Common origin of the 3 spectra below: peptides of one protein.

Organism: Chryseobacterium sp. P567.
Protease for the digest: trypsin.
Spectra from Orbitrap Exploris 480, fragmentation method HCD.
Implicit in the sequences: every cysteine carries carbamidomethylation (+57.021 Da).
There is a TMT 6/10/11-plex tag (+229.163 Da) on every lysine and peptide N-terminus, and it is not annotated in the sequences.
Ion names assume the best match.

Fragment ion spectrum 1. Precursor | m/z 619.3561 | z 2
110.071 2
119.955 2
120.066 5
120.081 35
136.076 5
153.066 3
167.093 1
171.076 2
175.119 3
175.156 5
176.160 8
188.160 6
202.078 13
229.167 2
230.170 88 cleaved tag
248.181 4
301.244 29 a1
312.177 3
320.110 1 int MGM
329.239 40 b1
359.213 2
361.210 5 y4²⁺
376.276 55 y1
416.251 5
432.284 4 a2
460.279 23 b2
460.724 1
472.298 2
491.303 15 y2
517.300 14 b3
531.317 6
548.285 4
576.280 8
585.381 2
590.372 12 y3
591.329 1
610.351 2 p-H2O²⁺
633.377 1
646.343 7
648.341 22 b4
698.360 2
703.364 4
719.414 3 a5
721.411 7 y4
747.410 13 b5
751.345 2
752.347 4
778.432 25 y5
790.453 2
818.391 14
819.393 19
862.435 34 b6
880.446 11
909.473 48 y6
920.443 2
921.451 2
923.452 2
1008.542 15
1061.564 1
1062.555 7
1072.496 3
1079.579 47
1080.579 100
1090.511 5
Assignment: VMGMVDK
How sure: secure, 99%

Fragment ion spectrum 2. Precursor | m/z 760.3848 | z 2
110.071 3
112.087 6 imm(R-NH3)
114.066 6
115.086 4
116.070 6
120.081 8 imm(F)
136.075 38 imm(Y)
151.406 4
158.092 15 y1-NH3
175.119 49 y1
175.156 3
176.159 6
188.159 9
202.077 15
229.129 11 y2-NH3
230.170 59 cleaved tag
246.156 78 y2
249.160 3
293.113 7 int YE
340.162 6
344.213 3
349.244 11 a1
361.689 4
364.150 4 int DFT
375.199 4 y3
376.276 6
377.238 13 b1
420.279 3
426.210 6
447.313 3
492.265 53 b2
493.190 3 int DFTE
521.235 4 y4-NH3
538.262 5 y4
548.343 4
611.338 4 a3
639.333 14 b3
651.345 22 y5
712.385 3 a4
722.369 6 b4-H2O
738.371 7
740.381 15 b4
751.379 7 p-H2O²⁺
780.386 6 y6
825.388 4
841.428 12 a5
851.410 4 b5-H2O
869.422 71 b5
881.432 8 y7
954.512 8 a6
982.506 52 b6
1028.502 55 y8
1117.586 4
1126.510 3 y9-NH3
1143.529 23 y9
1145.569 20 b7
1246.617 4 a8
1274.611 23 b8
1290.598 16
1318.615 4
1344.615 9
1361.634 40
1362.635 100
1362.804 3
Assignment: FDFTELYEAR
How sure: secure, 99%

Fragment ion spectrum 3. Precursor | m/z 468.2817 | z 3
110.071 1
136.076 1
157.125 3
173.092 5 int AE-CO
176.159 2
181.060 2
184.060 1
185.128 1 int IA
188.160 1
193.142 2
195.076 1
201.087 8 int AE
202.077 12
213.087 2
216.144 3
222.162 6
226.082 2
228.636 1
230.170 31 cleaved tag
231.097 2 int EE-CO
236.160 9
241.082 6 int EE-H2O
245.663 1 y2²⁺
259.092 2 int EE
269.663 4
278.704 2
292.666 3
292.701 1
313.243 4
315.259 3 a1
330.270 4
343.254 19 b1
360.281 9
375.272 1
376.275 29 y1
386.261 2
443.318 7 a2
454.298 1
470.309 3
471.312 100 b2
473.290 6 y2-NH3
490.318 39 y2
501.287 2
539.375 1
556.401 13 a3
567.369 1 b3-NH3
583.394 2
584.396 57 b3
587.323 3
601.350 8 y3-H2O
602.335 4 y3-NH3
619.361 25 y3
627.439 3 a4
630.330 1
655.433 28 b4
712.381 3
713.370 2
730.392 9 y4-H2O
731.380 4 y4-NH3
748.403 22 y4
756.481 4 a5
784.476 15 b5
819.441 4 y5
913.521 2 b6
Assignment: LQIAEENK
How sure: secure, 99%

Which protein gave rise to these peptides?
Band 7 family protein (AOB46_13945, A0A0N0IVG0, Chryseobacterium indologenes).

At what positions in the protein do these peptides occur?
FDFTELYEAR (142-151), LQIAEENK (285-292), VMGMVDK (613-619).

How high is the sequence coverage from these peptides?
Coverage: 25 of 673 residues, 4%.